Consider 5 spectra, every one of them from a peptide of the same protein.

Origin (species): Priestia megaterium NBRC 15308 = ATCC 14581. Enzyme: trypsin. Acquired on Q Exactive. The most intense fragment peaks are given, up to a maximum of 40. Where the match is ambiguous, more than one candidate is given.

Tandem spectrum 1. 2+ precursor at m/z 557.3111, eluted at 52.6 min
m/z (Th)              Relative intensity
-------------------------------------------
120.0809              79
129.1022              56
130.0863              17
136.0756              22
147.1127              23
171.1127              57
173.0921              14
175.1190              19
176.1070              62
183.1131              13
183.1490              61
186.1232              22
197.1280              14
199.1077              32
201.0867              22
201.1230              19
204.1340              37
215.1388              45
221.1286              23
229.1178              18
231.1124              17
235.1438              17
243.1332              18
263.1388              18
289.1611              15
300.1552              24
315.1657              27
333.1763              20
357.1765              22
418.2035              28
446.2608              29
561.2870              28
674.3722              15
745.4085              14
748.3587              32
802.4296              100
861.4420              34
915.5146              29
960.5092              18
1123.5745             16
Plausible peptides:
#1 TPIGAIDLEGK, probability 99%
Annotation: 129.10 -> y1-H2O, 130.09 -> y1-NH3, 147.11 -> y1, 171.11 -> a2, 186.12 -> y2-H2O, 199.11 -> b2, 204.13 -> y2, 300.16 -> internal AID, 315.17 -> y3-H2O, 333.18 -> y3, 357.18 -> internal GAID, 446.26 -> y4, 561.29 -> y5, 674.37 -> y6, 745.41 -> y7, 802.43 -> y8, 915.51 -> y9

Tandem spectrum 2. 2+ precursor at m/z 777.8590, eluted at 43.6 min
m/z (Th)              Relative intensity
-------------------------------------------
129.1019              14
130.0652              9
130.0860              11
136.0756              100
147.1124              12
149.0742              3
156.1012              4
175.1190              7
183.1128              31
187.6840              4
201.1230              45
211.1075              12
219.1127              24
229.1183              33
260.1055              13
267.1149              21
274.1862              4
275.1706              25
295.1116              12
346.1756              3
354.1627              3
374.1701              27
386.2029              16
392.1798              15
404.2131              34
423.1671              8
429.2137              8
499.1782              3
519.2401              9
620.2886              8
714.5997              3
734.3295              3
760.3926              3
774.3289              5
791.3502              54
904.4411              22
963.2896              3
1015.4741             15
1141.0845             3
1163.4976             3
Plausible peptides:
#1 EVYMQLGNTDEGAK, probability 99%
Annotation: 129.10 -> y1-H2O, 130.09 -> y1-NH3, 136.08 -> imm. Y, 147.11 -> y1, 201.12 -> a2, 211.11 -> b2-H2O, 229.12 -> b2, 260.11 -> internal MQ, 267.11 -> internal YM-CO, 275.17 -> y3, 295.11 -> internal YM, 374.17 -> b3-H2O, 386.20 -> y4-H2O, 392.18 -> b3, 404.21 -> y4, 423.17 -> internal YMQ, 519.24 -> y5, 620.29 -> y6, 734.33 -> y7, 774.33 -> y8-NH3, 791.35 -> y8, 904.44 -> y9, 1015.47 -> y10-NH3

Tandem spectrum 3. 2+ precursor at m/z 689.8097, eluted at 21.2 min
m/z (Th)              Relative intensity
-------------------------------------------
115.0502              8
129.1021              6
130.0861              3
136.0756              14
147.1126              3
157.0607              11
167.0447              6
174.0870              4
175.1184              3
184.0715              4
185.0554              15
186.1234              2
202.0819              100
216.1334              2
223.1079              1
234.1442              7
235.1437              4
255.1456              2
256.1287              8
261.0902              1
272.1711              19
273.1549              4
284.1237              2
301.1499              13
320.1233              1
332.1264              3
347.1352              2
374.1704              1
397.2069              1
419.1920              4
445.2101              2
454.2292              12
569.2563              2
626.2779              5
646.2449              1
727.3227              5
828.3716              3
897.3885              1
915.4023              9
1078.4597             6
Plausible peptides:
#1 SNVYSTTGDGYSK, probability 99%
Annotation: 129.10 -> y1-H2O, 130.09 -> y1-NH3, 136.08 -> imm. Y, 147.11 -> y1, 174.09 -> a2, 184.07 -> b2-H2O, 185.06 -> b2-NH3, 202.08 -> b2, 216.13 -> y2-H2O, 234.14 -> y2, 273.15 -> a3, 284.12 -> b3-NH3, 301.15 -> b3, 397.21 -> y3, 454.23 -> y4, 569.26 -> y5, 626.28 -> y6, 727.32 -> y7, 828.37 -> y8, 897.39 -> y9-H2O, 915.40 -> y9, 1078.46 -> y10

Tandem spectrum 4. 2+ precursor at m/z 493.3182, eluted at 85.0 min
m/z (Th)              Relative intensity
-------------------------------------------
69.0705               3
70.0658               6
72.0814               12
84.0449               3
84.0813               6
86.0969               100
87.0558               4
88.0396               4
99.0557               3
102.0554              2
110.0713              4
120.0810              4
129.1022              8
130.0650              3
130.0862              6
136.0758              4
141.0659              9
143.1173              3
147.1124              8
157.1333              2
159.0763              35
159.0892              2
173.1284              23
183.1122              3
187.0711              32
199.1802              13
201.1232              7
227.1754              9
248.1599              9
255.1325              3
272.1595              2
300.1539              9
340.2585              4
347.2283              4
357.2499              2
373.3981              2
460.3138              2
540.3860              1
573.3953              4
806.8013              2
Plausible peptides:
#1 DALLLIVTK, probability 99%
Annotation: 72.08 -> imm. V, 84.08 -> imm. K-NH3, 86.10 -> imm. L/I, 88.04 -> a1, 129.10 -> y1-H2O, 130.09 -> y1-NH3, 147.11 -> y1, 159.08 -> a2, 173.13 -> internal VT-CO, 183.11 -> internal VT-H2O, 187.07 -> b2, 199.18 -> internal LL-CO, 201.12 -> internal VT, 227.18 -> internal LL, 248.16 -> y2, 272.16 -> a3, 300.15 -> b3, 340.26 -> internal LLL, 347.23 -> y3, 460.31 -> y4, 573.40 -> y5

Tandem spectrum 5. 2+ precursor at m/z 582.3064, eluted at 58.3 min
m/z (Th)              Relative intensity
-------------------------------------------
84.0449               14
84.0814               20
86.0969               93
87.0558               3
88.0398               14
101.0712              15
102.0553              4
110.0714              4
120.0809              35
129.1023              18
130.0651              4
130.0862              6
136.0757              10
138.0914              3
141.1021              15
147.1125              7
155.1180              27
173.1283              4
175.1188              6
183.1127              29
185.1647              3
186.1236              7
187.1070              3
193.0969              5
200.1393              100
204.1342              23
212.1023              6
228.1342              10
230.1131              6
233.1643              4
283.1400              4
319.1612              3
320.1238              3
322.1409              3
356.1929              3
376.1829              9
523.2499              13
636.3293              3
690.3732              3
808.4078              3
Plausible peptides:
#1 NIQTAIFGDGK, probability 99%
Annotation: 84.04 -> imm. Q-NH3, 84.08 -> imm. K-NH3, 86.10 -> imm. L/I, 87.06 -> a1, 88.04 -> imm. D, 101.07 -> imm. Q, 120.08 -> imm. F, 129.10 -> y1-H2O, 130.09 -> y1-NH3, 147.11 -> y1, 186.12 -> y2-H2O, 187.11 -> y2-NH3, 200.14 -> a2, 204.13 -> y2, 212.10 -> internal QT-H2O, 228.13 -> b2, 230.11 -> internal QT, 319.16 -> y3, 320.12 -> internal FGD, 356.19 -> b3, 376.18 -> y4, 523.25 -> y5, 636.33 -> y6

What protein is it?
AcrB/AcrD/AcrF family protein (BG04_3362, A0A0B6AQ55).

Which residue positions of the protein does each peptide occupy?
SNVYSTTGDGYSK (79-91), DALLLIVTK (272-280), EVYMQLGNTDEGAK (575-588), TPIGAIDLEGK (712-722), NIQTAIFGDGK (795-805).

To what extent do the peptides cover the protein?
Coverage: 58 of 1009 residues, 6%.